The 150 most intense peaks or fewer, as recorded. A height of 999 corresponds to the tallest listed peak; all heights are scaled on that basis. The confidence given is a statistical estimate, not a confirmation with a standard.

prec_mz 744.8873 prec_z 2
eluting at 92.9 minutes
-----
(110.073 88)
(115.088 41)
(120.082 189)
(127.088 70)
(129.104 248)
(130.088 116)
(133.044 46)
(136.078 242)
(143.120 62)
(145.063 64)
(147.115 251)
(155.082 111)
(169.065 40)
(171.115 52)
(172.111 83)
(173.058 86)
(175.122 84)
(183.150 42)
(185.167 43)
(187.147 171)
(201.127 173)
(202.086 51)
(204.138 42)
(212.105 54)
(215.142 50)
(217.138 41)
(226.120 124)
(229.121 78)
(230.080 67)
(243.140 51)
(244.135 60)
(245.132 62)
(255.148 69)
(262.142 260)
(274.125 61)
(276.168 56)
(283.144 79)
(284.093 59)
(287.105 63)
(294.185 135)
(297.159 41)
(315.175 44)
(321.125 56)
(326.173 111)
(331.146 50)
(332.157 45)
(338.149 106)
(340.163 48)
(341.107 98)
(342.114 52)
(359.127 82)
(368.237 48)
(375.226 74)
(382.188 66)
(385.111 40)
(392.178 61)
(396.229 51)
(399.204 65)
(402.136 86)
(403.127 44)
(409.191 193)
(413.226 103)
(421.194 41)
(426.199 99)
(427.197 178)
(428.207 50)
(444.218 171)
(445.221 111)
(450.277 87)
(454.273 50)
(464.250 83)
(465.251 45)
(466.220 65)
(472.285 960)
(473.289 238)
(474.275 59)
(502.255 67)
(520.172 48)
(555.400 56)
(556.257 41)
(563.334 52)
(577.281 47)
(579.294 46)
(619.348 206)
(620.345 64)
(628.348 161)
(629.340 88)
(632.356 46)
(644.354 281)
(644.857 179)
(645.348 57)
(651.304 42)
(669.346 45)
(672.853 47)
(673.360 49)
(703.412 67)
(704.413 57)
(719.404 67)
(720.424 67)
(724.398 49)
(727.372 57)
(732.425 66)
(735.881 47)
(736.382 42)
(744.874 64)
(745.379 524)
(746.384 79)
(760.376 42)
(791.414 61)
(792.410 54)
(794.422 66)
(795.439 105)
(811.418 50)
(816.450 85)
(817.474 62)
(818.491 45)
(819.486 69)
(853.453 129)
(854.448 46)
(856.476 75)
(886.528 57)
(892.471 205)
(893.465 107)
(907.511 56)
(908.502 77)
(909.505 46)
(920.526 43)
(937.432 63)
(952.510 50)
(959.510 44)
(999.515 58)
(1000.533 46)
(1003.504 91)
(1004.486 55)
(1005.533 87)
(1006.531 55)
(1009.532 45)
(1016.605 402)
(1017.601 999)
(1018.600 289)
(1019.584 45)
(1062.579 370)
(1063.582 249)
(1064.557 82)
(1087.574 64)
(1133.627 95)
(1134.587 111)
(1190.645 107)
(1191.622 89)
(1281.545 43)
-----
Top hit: SGGPGAGLC[+57.0215]LFPLDK
Est. probability: 99%
Alternatives: none
Mods: carbamidomethylation on C9; Share of listed intensity explained: 38%; Backbone bonds with an ion: 13 of 14; From protein: Plexin-B2 (PLXNB2, O15031); Protein positions: 304-318; Species: Homo sapiens; Order not fixed by the main ion series: S1-G2
Peak identities:
  472.29 y4
  1062.58 y9
  644.35 y12++
  262.14 y2
  147.12 y1
  1063.58 y9 isotope
  129.10 y1-H2O
  473.29 y4 isotope
  619.35 y5
  892.47 y7
  409.19 b6-H2O
  120.08 imm. F
  644.86 y12++ isotope
  427.20 b6
  226.12 internal PGA
  130.09 y1-NH3
  326.17 internal PLD
  1190.65 y11
  338.15 b5-H2O
  1133.63 y10
  1005.53 y8
  283.14 internal GPGA
  375.23 y3
  732.43 y6
  399.20 a6
  145.06 b2
  244.14 y2-H2O
  1006.53 y8 isotope
  212.11 internal GGP
  202.09 b3
  396.23 internal PGAGL
  331.15 internal GLC[+57.0215]
  454.27 y4-H2O
  673.36 y13++ isotope
  735.88 p-H2O++
  672.85 y13++
  133.04 imm. C(cam)
  579.29 b8-H2O
  736.38 p-H2O++ isotope
  421.19 internal C[+57.0215]LF

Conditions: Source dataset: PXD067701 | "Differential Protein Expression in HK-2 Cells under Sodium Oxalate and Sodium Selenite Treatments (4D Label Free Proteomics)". Origin (species): Homo sapiens. The sample: strain: HK-2; material: cells; treatment: sodium oxalate. Digestion of the proteins employed trypsin. Acquisition details: instrument Q Exactive, fragmentation HCD.